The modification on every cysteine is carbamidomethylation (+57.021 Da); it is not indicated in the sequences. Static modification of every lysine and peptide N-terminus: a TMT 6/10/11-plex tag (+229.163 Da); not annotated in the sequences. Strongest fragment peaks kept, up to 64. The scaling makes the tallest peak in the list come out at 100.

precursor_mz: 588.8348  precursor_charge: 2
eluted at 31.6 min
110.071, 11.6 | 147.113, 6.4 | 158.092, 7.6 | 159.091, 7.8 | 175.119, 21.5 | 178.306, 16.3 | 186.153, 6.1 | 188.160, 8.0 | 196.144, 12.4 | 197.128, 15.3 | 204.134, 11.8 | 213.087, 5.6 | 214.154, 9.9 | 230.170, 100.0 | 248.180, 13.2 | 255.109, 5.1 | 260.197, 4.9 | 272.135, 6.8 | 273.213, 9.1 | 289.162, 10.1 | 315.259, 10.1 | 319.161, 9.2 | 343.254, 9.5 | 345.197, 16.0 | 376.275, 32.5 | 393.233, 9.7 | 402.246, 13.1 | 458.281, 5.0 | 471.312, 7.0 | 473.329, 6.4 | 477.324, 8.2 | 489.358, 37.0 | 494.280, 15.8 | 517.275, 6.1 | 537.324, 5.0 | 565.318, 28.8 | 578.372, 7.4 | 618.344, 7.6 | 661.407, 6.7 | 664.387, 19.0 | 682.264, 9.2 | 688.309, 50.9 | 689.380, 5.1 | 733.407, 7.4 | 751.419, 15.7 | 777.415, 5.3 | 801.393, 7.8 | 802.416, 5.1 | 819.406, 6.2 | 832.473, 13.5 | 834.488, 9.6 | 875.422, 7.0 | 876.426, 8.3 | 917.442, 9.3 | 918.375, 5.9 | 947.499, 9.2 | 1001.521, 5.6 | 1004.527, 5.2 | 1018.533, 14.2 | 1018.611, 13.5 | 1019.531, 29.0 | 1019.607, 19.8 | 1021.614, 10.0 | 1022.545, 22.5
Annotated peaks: y1 +K at 376.275, y2 +L at 489.358, y4 +GD at 661.407, y6 +GN at 832.473, b1 +D at 345.197, b5 at 688.309, b6 +L at 801.393, tag ion at 230.170
Leading candidate: DGNGDLK, 85%
Modifications: only the fixed ones
Calculated mass: 1175.6552 Da
Precursor mass error: -0.1 ppm
Explained intensity: 31%
Backbone bonds with an ion: 4 of 6
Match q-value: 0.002
Species: Mus musculus
Observed mass: 1175.655 Da
Probably co-isolated: TYAVSHTQEDLNR/3 at m/z 588.30, with y1 at 175.119, y2 at 289.162, y3 at 402.246, b2 at 494.280, y4 at 517.275, b3 at 565.318, b4 at 664.387, b5 at 751.419, y7 at 875.422

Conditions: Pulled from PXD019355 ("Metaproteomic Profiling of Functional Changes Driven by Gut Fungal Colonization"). Species sampled: Mus musculus. Recorded for this sample: material: jejunal tissue. Proteolysis was carried out with trypsin. Run on Orbitrap Fusion Lumos, fragmented with HCD.